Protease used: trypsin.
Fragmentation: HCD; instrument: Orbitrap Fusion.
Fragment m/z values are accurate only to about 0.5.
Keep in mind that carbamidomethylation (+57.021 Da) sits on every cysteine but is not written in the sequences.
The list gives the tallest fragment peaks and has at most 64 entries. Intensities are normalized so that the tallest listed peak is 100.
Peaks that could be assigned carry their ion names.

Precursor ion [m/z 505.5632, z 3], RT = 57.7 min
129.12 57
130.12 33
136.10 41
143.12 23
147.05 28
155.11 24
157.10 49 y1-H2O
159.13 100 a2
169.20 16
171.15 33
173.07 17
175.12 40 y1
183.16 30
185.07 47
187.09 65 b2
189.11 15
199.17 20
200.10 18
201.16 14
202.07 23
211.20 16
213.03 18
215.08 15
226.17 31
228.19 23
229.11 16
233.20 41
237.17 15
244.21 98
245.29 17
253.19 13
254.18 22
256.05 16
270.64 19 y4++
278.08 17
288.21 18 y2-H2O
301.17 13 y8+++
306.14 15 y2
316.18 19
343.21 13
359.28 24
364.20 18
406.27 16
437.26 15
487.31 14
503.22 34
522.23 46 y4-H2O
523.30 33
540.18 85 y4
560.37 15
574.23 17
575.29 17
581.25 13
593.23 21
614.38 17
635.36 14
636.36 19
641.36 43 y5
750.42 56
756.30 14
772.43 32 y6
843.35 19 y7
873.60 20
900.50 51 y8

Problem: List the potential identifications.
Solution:
* DASNNLGAMTPHMR (prob. 0.99)

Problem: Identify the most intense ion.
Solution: It is a2 at m/z 159.13: the first 2 residues (DA), charge 1+, minus CO.